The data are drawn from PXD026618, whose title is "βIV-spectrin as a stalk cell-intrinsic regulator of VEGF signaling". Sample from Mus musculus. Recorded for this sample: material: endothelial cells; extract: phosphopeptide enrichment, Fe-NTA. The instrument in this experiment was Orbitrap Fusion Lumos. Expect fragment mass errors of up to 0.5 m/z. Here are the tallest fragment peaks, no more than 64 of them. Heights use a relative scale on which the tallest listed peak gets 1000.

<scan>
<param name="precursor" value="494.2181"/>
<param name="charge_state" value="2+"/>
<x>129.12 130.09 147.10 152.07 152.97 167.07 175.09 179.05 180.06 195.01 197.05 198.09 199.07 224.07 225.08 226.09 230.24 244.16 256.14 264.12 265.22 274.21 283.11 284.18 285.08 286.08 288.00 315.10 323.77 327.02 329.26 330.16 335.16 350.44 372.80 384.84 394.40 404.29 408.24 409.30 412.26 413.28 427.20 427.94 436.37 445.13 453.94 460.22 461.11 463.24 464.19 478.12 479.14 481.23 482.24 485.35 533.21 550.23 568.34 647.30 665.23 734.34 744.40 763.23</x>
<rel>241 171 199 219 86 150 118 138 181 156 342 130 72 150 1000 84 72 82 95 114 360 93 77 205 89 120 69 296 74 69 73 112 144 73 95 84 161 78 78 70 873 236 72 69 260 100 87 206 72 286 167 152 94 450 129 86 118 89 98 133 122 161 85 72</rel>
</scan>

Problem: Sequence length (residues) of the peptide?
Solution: It has 9 residues.

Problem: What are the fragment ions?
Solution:
  147.10 y1
  315.10 y3
  412.26 y4
  763.23 y7
  225.08 b2
  129.12 y1-H2O
  481.23 y5-H3PO4
  568.34 y6-H3PO4
  665.23 y7-H3PO4
  478.12 b5-H3PO4
  197.05 a2
  485.35 precursor-H2O++
  413.28 y4 isotope
  482.24 y5-H3PO4 isotope

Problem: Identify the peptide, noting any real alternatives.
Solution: HSPSS(ph)PPAK
Assignment confidence: 85%
Other possibilities: HSPS(ph)SPPAK - 10%

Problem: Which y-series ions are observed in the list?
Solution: y1, y3, y4 and y7.

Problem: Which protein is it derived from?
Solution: Cingulin-like protein 1 (Cgnl1, Q6AW69), residues 439 to 447.

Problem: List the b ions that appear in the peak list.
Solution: b2.